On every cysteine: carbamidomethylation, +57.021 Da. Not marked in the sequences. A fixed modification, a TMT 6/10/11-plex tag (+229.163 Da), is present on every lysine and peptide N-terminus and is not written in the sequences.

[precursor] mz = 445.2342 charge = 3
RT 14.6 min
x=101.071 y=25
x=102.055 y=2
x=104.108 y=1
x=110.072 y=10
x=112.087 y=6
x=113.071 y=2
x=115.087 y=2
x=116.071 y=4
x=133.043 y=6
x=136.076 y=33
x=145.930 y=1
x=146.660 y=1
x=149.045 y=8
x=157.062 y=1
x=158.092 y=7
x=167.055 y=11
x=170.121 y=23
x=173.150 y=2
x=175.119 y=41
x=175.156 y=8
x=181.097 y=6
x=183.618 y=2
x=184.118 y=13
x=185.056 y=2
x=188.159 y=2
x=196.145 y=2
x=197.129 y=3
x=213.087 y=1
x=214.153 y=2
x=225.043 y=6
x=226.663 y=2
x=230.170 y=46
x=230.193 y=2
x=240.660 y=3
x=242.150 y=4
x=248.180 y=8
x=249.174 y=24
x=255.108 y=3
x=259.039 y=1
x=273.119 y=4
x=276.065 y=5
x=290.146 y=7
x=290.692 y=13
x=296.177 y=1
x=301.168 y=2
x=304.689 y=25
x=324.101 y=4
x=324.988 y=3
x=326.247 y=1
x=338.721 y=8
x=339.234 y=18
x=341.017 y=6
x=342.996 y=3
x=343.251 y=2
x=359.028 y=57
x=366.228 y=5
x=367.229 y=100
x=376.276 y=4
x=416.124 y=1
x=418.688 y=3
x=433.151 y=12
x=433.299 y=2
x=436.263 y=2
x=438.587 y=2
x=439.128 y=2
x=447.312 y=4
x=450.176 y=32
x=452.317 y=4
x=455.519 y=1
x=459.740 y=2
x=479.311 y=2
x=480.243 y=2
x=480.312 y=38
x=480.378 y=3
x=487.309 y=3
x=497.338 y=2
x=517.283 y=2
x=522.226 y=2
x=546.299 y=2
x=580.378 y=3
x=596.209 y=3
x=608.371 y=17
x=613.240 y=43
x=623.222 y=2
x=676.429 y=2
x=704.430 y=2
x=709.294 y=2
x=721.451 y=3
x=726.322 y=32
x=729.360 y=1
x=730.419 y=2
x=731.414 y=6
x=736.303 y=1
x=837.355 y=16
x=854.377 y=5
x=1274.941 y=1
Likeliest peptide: HLQLYCDR
Confidence in the match: secure
Modifications: only the fixed ones | Formula: C55[13C]4H93N16[15N]O16S | Matched intensity: 67% | Bonds covered: 7 of 7 | Organism: Gallus gallus | Observed mass: 1332.681 Da
Assigned peaks: 175.119 y1 | 290.146 y2 | 450.176 y3 | 613.240 y4 | 726.322 y5 | 854.377 y6 | 367.229 b1 | 184.118 b1^2 | 480.312 b2 | 240.660 b2^2 | 608.371 b3 | 304.689 b3^2 | 721.451 b4 | 158.092 y1-NH3 | 273.119 y2-NH3 | 433.151 y3-NH3 | 596.209 y4-NH3 | 709.294 y5-NH3 | 837.355 y6-NH3 | 418.688 y6-H2O^2 | 296.177 b3-NH3^2 | 704.430 b4-NH3 | 339.234 a1 | 452.317 a2 | 580.378 a3 | 214.153 internal LQ-CO | 242.150 internal LQ | 276.065 internal CD | 324.101 internal YC | 439.128 internal YCD | 101.071 imm. Q | 110.072 imm. H | 112.087 imm. R-NH3 | 133.043 imm. C(cam) | 136.076 imm. Y | 230.170 tag ion

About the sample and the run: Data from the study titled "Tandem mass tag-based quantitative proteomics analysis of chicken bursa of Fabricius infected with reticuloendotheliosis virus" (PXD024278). The material is from Gallus gallus. Conditions of this sample: strain: specific-pathogen-free chicken; material: bursa of Fabricius; fraction: 5. Proteins were digested with trypsin. The measurements used Q Exactive Plus as the mass spectrometer and HCD for fragmentation.